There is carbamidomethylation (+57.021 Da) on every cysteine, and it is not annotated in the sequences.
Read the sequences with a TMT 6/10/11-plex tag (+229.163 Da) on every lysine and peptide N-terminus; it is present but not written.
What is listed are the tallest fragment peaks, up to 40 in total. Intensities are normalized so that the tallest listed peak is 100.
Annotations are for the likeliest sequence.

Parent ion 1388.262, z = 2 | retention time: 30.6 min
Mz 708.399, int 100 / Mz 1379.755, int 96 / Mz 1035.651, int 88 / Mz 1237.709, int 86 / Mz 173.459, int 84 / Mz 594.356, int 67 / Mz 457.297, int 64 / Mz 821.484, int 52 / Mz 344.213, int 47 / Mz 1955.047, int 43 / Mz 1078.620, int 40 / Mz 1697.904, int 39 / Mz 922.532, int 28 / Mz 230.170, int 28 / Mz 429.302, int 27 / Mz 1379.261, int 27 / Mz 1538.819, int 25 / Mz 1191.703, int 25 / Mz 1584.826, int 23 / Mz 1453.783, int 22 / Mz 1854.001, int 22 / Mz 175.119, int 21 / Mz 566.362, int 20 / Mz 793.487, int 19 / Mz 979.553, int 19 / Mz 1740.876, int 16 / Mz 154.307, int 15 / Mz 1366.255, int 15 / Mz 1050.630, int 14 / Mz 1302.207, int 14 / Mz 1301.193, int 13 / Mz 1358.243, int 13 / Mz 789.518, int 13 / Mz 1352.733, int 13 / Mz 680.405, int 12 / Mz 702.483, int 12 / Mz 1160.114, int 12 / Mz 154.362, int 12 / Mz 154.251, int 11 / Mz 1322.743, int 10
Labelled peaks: y1 (175.119), intact tag (230.170), b1 (344.213), a2 (429.302), b2 (457.297), a3 (566.362), b3 (594.356), a4 (680.405), y4 (702.483), b4 (708.399), y5 (789.518), a5 (793.487), b5 (821.484), b6 (922.532), b7 (979.553), y7 (1035.651), a8 (1050.630), b8 (1078.620), y19²⁺ (1160.114), b9 (1191.703), y9 (1237.709), b10 (1322.743), y10 (1352.733), p-H2O²⁺ (1379.261), p-NH3²⁺ (1379.755), y11 (1453.783), b12 (1538.819), y12 (1584.826), y13 (1697.904), b14 (1740.876), y15 (1854.001), y16 (1955.047)
Candidates: {"NLHNITGVLMTDSDFVSAVKR": "high"}
Modifications: only the fixed ones
Calculated monoisotopic mass: 2774.5155 Da
Intensity explained: 86%
Backbone bonds with an ion: 16 of 20
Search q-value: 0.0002
Precursor neutral mass: 2774.509 Da
Order not shown by the fragments: S13-D14, F15-V16, A18-K20

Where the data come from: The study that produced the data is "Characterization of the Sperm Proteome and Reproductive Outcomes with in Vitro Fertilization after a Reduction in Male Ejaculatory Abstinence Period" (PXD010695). This one is from Homo sapiens. The sample: material: sperm from semen; clinical group: normal. Proteolytic enzyme: trypsin. MS instrument: Orbitrap Fusion | fragmentation: HCD.